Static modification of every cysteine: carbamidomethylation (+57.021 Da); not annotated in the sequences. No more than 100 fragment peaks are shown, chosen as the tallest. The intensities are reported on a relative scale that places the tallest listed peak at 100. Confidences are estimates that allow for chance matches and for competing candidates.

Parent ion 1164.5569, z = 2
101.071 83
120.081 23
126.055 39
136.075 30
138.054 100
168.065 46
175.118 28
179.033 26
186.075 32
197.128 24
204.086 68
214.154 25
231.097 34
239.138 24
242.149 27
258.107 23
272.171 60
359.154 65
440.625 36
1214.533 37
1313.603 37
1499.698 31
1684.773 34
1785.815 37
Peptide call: TEQLATGGASVVCLMNNFYPR
How sure: fairly confident
PTMs: only the fixed ones
Elemental formula: C100H158N28O32S2
Calculated mass: 2327.1038 Da
Share of listed intensity explained: 59%
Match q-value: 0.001
Precursor neutral mass: 2327.099 Da
Cleavage: one end was not made by the enzyme
Order taken from the database: T1-E2, L4-A5, G7-A9, S10-V11, C13-Y19
Peak annotations: 101.071 (imm. Q), 359.154 (b3+), 272.171 (y2+), 1313.603 (y10+), 1785.815 (y16+), 1214.533 (y9+), 231.097 (b2+), 1684.773 (y15+), 1499.698 (y12+), 136.075 (imm. Y), 175.118 (y1+), 242.149 (int QL), 214.154 (int QL-CO), 120.081 (imm. F), 258.107 (int EQ)

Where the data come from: Taxonomy: Rattus norvegicus. Scent marks, urine or clitoral gland extracts diluted in 25 mM ammonium bicarbonate, in-solution trypsin digestion; nanoLC C18 (50 cm) 3-40% acetonitrile gradient, Q Exactive or Q Exactive HF, DDA top-10 HCD, label-free quantification. Conditions of this sample: method: nanoLC-MS/MS, data-dependent acquisition, label-free. Proteolysis: trypsin.